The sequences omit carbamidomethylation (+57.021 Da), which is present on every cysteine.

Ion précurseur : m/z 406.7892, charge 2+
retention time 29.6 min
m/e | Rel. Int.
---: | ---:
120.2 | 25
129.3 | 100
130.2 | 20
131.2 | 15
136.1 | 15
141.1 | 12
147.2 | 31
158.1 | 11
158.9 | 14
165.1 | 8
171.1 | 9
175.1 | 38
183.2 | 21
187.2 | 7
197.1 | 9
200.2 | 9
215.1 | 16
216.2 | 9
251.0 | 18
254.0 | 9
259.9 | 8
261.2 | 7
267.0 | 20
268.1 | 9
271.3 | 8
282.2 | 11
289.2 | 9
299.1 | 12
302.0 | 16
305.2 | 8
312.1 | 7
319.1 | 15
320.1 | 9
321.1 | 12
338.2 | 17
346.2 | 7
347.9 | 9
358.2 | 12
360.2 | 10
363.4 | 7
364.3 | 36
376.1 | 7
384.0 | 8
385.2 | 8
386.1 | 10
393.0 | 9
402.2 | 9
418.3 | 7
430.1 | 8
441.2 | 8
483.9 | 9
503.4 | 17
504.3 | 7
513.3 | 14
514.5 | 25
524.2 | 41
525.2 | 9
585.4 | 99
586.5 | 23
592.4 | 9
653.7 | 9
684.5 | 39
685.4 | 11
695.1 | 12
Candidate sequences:
1. KVALLIR | 99%
PTMs: none
Calculated monoisotopic mass: 811.5644 Da
Bonds covered: 4 of 6
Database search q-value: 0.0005
Order taken from the database: none
Peak labels: 175.1 [y1] | 514.5 [y4] | 585.4 [y5] | 684.5 [y6] | 299.1 [b3] | 282.2 [b3-NH3] | 200.2 [a2] | 271.3 [a3] | 586.5 [y5 iso1] | 685.4 [y6 iso1]

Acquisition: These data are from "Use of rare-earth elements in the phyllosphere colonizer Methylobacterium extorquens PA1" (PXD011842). Taxon: Methylorubrum extorquens PA1. Recorded for this sample: strain: PA1; material: bacterial cells. The proteins underwent trypsin digestion. The fragmentation method was HCD, and the measurements were made on Orbitrap Fusion. Fragment m/z values are accurate only to about 0.5.